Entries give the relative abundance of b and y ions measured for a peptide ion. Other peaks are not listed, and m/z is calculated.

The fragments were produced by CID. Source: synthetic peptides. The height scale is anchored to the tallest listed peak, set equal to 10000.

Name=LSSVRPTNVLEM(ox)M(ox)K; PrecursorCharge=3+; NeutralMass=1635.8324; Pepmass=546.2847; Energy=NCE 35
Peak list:
201.123, int 656 b2
221.095, int 5 y3²⁺
272.166, int 45 b5²⁺
285.617, int 42 y4²⁺
288.155, int 40 b3
294.148, int 43 y2
342.159, int 590 y5²⁺
371.216, int 66 b7²⁺
387.224, int 65 b4
391.693, int 132 y6²⁺
428.238, int 252 b8²⁺
441.184, int 236 y3
448.714, int 90 y7²⁺
477.772, int 2157 b9²⁺
499.238, int 60 y8²⁺
534.314, int 10000 b10²⁺
543.325, int 5 b5
570.226, int 1547 y4
598.835, int 95 b11²⁺
625.815, int 470 y10²⁺
640.378, int 40 b6
672.353, int 67 b12²⁺
675.349, int 768 y11²⁺
683.310, int 1847 y5
718.865, int 9429 y12²⁺
741.425, int 65 b7
762.381, int 3074 y13²⁺
782.379, int 168 y6
855.468, int 247 b8
896.422, int 33 y7
954.537, int 302 b9
997.469, int 14 y8
1067.621, int 27 b10
1094.522, int 12 y9
END

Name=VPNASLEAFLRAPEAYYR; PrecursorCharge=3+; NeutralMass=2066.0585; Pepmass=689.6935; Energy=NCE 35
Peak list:
197.128, int 59 b2
251.126, int 5 y3²⁺
311.171, int 111 b3
338.182, int 13 y2
351.166, int 18 y5²⁺
382.208, int 348 b4
399.693, int 188 y6²⁺
435.211, int 26 y7²⁺
469.241, int 129 b5
501.246, int 85 y3
513.262, int 385 y8²⁺
569.804, int 401 y9²⁺
572.283, int 455 y4
582.325, int 89 b6
599.833, int 323 b11²⁺
635.351, int 403 b12²⁺
643.338, int 979 y10²⁺
678.857, int 1128 y11²⁺
683.878, int 324 b13²⁺
701.325, int 53 y5
711.367, int 194 b7
743.378, int 2591 y12²⁺
748.399, int 211 b14²⁺
782.404, int 145 b8
783.917, int 67 b15²⁺
798.378, int 689 y6
799.920, int 3019 y13²⁺
865.449, int 47 b16²⁺
869.415, int 431 y7
929.473, int 100 b9
935.976, int 10000 y16²⁺
946.981, int 37 b17²⁺
984.502, int 2625 y17²⁺
1025.516, int 9 y8
1042.557, int 34 b10
1138.600, int 6 y9
1198.658, int 22 b11
1269.695, int 31 b12
END

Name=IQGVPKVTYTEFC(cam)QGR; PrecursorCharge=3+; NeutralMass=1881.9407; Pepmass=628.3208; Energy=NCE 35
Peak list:
232.140, int 102 y2
242.150, int 804 b2
260.618, int 88 y4²⁺
299.171, int 237 b3
312.197, int 5 b6²⁺
334.153, int 182 y5²⁺
360.199, int 257 y3
398.240, int 746 b4
412.255, int 28 b8²⁺
449.198, int 209 y7²⁺
493.787, int 53 b9²⁺
495.293, int 37 b5
520.230, int 791 y4
530.729, int 113 y8²⁺
544.311, int 130 b10²⁺
581.253, int 75 y9²⁺
608.832, int 557 b11²⁺
623.388, int 8 b6
667.298, int 1206 y5
682.366, int 260 b12²⁺
694.835, int 33 y11²⁺
722.456, int 78 b7
743.361, int 3210 y12²⁺
762.382, int 127 b13²⁺
792.896, int 297 y13²⁺
796.341, int 496 y6
821.406, int 10000 y14²⁺
823.504, int 243 b8
826.411, int 129 b14²⁺
854.922, int 73 b15²⁺
885.436, int 387 y15²⁺
897.388, int 270 y7
986.567, int 170 b9
1060.452, int 80 y8
1087.615, int 86 b10
1161.499, int 60 y9
1216.657, int 121 b11
1260.568, int 27 y10
1363.726, int 8 b12
1388.663, int 4 y11
1485.715, int 2 y12
END

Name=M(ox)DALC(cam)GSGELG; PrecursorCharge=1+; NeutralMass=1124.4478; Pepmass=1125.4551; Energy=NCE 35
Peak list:
318.166, int 4 y3
334.107, int 150 b3
375.187, int 12 y4
447.191, int 249 b4
462.219, int 54 y5
519.241, int 270 y6
607.221, int 1381 b5
664.243, int 431 b6
679.272, int 2771 y7
751.275, int 1284 b7
792.356, int 1471 y8
808.296, int 548 b8
863.393, int 544 y9
937.339, int 5889 b9
978.420, int 43 y10
1050.423, int 10000 b10
END

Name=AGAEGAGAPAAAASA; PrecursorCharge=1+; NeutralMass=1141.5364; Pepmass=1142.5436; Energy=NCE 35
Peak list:
457.204, int 91 b6
558.288, int 10000 y7
585.263, int 1071 b8
629.325, int 660 y8
682.315, int 389 b9
686.347, int 350 y9
753.353, int 1281 b10
757.384, int 558 y10
814.405, int 2446 y11
824.390, int 3008 b11
895.427, int 4636 b12
943.448, int 457 y12
966.464, int 247 b13
1014.485, int 292 y13
1053.496, int 6011 b14
1071.506, int 392 y14
END

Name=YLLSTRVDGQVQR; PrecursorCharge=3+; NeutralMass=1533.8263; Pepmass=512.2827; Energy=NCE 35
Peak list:
152.092, int 6 y2²⁺
175.119, int 100 y1
265.656, int 23 y4²⁺
277.155, int 2864 b2
294.167, int 25 y5²⁺
303.178, int 152 y2
367.713, int 87 b6²⁺
390.239, int 578 b3
402.246, int 152 y3
417.248, int 174 b7²⁺
474.761, int 291 b8²⁺
477.271, int 215 b4
479.265, int 163 y8²⁺
503.272, int 1310 b9²⁺
529.789, int 873 y9²⁺
530.305, int 873 y4
567.301, int 107 b10²⁺
573.305, int 3730 y10²⁺
578.318, int 69 b5
587.326, int 197 y5
616.835, int 52 b11²⁺
629.847, int 10000 y11²⁺
680.865, int 52 b12²⁺
686.389, int 378 y12²⁺
702.353, int 188 y6
734.420, int 31 b6
801.421, int 33 y7
833.488, int 16 b7
957.522, int 3 y8
1005.536, int 5 b9
END